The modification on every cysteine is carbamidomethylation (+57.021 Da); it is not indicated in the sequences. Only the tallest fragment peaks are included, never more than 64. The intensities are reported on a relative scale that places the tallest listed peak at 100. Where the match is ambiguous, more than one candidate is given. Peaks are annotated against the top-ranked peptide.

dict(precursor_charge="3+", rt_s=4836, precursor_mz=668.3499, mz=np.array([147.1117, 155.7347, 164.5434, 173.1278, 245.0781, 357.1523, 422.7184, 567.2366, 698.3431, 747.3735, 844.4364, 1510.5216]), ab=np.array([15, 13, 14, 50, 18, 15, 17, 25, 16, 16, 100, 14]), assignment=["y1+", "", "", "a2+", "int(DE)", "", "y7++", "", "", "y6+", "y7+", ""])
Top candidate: SIDEVAAFLNVPEEQTIK (possible, 60%)
Measured neutral mass: 2002.028 Da

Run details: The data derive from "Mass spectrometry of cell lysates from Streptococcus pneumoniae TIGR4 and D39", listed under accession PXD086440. Species listed for the study: Streptococcus pneumoniae TIGR4 and Streptococcus pneumoniae D39. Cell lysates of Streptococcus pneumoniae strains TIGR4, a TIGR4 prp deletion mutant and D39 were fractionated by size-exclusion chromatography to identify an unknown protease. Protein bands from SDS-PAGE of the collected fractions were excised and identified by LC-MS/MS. Recorded for this sample: strain: D39; genotype: wild type; material: cell lysate; extract: size-exclusion fractions 4-5, >10 kDa, SDS-PAGE band. Enzymatic digestion was performed using trypsin. What were the spectra measured on? Q Exactive HF.